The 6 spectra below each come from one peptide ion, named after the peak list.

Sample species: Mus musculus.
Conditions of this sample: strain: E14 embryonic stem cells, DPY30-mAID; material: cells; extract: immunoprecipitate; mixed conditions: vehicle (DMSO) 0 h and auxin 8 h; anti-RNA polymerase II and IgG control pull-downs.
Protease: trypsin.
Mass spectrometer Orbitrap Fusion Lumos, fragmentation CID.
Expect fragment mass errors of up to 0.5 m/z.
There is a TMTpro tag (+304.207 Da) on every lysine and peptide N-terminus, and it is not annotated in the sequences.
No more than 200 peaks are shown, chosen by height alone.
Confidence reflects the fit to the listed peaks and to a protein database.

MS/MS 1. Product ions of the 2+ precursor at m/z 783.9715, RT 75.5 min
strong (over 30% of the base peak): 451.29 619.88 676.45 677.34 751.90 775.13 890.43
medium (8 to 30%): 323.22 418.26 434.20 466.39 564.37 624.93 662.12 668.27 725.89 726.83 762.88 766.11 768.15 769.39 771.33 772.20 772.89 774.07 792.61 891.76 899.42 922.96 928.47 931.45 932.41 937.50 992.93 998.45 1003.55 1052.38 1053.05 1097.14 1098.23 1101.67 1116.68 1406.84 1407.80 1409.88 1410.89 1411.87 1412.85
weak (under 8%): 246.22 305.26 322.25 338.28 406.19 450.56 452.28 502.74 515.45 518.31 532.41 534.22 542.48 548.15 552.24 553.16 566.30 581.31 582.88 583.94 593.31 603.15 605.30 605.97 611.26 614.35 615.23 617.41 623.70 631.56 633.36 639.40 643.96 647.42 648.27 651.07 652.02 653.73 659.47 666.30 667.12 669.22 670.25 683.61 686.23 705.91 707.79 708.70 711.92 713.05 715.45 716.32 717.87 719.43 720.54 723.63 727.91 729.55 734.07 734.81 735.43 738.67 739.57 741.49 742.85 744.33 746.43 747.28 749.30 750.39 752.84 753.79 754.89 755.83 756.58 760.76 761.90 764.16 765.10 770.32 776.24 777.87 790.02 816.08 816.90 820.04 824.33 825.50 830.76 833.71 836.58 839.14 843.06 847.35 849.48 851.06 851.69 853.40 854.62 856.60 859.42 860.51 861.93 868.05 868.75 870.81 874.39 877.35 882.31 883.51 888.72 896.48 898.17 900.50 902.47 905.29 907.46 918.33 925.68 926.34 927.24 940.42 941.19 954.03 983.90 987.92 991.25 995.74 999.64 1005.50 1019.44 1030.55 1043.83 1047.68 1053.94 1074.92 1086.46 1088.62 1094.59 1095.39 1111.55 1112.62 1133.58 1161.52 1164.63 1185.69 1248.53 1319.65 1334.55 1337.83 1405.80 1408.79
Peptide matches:
1. ENGAVDIIK (confidence 0.99)
Peak labels: 775.13: p-H2O²⁺, 676.45: b4, 451.29: y1, 890.43: b6, 1116.68: b8, 891.76: y5, 1003.55: b7, 792.61: y4, 564.37: y2, 434.20: b1, 605.30: b3, 452.28: y1 13C

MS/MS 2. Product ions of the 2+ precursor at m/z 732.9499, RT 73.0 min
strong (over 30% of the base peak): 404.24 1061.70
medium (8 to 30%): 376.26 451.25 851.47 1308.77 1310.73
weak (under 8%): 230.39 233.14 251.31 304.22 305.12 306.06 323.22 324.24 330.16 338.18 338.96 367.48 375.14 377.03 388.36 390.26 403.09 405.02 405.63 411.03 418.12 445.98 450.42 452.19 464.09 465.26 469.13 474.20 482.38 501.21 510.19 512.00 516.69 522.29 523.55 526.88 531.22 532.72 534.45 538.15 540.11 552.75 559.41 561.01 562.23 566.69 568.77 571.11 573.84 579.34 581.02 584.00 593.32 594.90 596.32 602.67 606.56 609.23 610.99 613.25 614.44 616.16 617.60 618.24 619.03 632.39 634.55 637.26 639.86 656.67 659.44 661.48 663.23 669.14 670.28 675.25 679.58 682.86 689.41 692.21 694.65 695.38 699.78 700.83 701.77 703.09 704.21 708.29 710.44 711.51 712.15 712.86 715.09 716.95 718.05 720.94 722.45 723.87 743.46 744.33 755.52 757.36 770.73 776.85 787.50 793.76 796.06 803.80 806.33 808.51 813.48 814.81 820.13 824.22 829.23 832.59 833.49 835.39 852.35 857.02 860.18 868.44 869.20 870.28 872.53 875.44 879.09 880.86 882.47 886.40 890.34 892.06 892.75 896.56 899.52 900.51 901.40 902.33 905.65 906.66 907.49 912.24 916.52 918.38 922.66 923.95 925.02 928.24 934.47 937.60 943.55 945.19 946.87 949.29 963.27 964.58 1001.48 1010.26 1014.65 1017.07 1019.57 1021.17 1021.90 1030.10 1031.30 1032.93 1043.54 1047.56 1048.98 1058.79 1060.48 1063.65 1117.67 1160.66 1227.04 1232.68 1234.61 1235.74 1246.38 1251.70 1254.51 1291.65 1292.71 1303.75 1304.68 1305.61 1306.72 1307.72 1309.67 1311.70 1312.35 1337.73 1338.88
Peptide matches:
1. VPIEEAAK (confidence 0.99)
Peak labels: 1061.70: y7, 404.24: b1, 376.26: a1, 851.47: y5, 451.25: y1, 522.29: y2, 723.87: p-H2O²⁺, 593.32: y3, 614.44: b3, 872.53: b5, 1014.65: b7, 722.45: y4, 531.22: y7²⁺, 743.46: b4, 943.55: b6, 744.33: b4 13C, 852.35: y5 13C, 452.19: y1 13C

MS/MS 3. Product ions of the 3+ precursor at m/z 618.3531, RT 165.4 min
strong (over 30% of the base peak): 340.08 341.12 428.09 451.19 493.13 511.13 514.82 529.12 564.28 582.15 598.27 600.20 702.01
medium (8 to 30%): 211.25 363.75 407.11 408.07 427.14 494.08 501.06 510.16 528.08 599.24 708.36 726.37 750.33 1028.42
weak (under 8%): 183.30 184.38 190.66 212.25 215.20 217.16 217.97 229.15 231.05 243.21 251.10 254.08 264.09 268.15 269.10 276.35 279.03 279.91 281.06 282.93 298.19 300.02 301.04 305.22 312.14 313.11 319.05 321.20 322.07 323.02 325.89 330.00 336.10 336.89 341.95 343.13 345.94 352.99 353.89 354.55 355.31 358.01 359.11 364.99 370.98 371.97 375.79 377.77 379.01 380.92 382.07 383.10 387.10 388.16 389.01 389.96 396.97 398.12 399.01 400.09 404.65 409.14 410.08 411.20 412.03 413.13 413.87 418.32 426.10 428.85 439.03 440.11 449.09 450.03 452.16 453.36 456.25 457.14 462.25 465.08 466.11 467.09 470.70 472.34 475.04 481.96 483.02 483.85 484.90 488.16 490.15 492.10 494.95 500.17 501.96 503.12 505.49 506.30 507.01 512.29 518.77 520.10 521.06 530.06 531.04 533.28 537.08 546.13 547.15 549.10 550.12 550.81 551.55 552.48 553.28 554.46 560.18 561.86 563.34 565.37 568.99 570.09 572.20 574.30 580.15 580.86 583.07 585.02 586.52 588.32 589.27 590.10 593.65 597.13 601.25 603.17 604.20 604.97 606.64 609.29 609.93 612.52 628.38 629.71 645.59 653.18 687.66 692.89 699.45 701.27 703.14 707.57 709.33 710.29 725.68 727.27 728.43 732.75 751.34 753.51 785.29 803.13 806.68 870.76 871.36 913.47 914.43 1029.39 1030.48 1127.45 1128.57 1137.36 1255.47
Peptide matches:
1. ANLFYDVQFK (confidence 0.90)
Peak labels: 564.28: b7²⁺, 702.01: b9²⁺, 598.27: y2, 451.19: y1, 514.82: b6²⁺, 726.37: y3, 1028.42: b6, 708.36: y3-H2O, 363.75: y3²⁺, 750.33: b4, 599.24: y2 13C, 1127.45: b7, 727.27: y3 13C, 452.16: y1 13C, 1029.39: b6 13C, 1128.57: b7 13C, 913.47: b5, 470.70: y5²⁺, 751.34: b4 13C, 914.43: b5 13C

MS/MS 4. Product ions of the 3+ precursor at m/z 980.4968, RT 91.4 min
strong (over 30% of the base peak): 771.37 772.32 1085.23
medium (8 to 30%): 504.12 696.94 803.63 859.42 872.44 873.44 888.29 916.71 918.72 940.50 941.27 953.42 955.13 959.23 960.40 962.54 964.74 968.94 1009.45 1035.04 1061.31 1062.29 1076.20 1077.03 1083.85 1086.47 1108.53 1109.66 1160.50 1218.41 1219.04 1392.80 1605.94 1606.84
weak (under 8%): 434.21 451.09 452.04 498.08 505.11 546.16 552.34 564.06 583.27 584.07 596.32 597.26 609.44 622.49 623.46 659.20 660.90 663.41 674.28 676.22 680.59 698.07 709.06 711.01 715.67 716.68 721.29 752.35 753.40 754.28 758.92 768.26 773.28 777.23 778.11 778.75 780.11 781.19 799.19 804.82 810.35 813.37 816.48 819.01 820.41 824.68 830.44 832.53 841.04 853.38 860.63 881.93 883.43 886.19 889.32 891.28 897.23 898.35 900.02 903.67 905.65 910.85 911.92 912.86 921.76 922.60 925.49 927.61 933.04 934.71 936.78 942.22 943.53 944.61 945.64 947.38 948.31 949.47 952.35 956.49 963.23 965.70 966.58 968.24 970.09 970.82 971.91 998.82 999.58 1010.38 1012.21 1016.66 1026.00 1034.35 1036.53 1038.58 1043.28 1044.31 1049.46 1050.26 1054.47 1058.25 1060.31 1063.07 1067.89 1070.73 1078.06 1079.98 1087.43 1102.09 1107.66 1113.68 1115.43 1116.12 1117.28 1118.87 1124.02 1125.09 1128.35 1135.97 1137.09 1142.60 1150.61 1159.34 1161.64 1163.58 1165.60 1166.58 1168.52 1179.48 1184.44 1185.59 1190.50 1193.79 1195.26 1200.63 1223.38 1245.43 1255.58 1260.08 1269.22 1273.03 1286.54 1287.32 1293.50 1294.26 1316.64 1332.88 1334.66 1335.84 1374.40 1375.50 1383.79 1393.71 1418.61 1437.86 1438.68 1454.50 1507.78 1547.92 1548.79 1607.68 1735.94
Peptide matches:
1. EFSNQVVGQVNVEM[Oxidation]DATPGIDLTR (confidence 0.99)
Peak labels: 1085.23: b17²⁺, 771.37: y7, 772.32: y7 13C, 1108.53: b7, 803.63: b12²⁺, 1219.04: b20²⁺, 1076.20: b17-H2O²⁺, 504.12: y4, 1392.80: b10, 872.44: y8, 1605.94: b12, 1009.45: b6, 1109.66: b7 13C, 873.44: y8 13C, 696.94: b10²⁺, 916.71: y17²⁺, 1606.84: b12 13C, 888.29: y16²⁺, 859.42: b13-H2O²⁺ or b13-NH3²⁺, 1393.71: b10 13C, 1010.38: b6 13C, 505.11: y4 13C, 1334.66: y12, 1165.60: b8, 943.53: y9, 1166.58: b8 13C, 674.28: y6, 434.21: b1, 1335.84: y12 13C, 944.61: y9 13C

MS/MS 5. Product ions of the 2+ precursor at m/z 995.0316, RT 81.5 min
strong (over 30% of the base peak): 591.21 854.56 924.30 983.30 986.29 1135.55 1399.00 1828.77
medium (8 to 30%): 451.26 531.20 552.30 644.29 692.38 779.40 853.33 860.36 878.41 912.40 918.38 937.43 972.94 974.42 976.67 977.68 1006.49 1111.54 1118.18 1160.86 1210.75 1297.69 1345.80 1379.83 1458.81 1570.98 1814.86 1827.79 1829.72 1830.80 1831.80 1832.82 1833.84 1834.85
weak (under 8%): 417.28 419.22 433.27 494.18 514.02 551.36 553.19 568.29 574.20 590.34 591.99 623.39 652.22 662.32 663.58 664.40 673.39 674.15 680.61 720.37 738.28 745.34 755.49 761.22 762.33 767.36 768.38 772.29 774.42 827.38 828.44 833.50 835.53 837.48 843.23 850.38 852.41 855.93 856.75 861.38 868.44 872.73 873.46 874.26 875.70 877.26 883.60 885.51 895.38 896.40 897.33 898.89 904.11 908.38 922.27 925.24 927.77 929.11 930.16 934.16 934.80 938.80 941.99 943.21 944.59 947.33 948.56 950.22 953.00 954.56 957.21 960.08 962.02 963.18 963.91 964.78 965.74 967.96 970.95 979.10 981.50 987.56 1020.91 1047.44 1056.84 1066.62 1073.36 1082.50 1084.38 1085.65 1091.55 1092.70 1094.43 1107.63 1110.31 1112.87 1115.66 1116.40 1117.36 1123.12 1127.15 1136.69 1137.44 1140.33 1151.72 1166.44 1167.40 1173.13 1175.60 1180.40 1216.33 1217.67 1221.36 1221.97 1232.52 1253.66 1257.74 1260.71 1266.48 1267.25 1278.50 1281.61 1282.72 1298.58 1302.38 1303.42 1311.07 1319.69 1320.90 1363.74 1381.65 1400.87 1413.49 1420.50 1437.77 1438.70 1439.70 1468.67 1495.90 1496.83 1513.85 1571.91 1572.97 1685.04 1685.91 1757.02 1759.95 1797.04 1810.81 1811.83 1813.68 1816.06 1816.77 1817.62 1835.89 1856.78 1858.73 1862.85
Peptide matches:
1. NGDTSVQEPLLNLER (confidence 0.99)
Peak labels: 854.56: y7, 1399.00: y12, 986.29: p-H2O²⁺, 1135.55: b8, 591.21: b3, 983.30: y8, 1814.86: b14, 1111.54: y9, 878.41: b6, 1570.98: y14, 1006.49: b7, 1297.69: y11, 779.40: b5, 1210.75: y10, 860.36: b6-H2O, 531.20: y4, 1458.81: b11, 1345.80: b10, 692.38: b4, 644.29: y5, 419.22: b1, 1513.85: y13, 1136.69: b8 13C, 574.20: b3-NH3, 1816.06: b14 13C, 1298.58: y11 13C, 417.28: y3, 1232.52: b9, 1571.91: y14 13C, 664.40: a4

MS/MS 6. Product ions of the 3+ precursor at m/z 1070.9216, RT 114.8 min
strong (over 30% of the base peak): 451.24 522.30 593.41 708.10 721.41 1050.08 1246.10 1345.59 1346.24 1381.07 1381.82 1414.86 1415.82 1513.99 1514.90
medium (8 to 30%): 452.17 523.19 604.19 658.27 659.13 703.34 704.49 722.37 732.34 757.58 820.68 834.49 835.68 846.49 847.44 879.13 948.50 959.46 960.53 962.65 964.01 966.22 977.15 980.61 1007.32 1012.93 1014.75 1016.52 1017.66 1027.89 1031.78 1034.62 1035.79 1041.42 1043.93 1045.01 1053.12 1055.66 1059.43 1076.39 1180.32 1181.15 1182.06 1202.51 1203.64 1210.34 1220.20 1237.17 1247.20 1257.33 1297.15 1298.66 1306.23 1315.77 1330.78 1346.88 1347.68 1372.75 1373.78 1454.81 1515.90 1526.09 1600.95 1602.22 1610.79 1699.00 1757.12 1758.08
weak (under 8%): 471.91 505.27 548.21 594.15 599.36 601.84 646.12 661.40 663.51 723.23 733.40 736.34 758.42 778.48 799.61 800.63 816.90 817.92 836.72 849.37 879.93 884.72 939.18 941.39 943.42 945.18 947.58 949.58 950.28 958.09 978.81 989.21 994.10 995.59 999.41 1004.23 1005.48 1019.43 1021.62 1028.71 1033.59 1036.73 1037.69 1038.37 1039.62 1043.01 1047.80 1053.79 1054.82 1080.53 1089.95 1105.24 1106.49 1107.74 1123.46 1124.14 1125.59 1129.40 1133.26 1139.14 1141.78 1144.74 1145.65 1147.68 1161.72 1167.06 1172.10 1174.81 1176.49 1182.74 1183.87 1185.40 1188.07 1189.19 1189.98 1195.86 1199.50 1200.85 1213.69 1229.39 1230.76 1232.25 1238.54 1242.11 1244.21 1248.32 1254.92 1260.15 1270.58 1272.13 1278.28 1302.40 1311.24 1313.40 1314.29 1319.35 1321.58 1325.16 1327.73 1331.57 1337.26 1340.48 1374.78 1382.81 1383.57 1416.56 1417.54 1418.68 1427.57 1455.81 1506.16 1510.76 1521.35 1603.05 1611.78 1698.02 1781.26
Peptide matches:
1. AEVQNLGGELVVSGVDSAM[Oxidation]SLIQAAK (confidence 0.99)
Peak labels: 1345.59: b24²⁺, 451.24: y1, 1246.10: b22²⁺, 1513.99: b12, 721.41: y4, 1514.90: b12 13C, 593.41: y3, 1414.86: b11, 522.30: y2, 1381.07: b25²⁺, 708.10: b11²⁺, 1415.82: b11 13C, 959.46: b6, 722.37: y4 13C, 1180.32: b21-H2O²⁺, 834.49: y5, 1034.62: y7, 960.53: b6 13C, 1298.66: b10-NH3, 523.19: y2 13C, 1016.52: b7, 846.49: b5, 452.17: y1 13C, 604.19: b3, 1202.51: b9, 1315.77: b10, 879.13: b15²⁺, 1454.81: y11, 1600.95: b13, 732.34: b4, 1035.79: y7 13C, 1017.66: b7 13C, 1610.79: y13, 948.50: y16²⁺, 1611.78: y13 13C, 733.40: b4 13C, 849.37: y14²⁺, 947.58: y6, 1455.81: y11 13C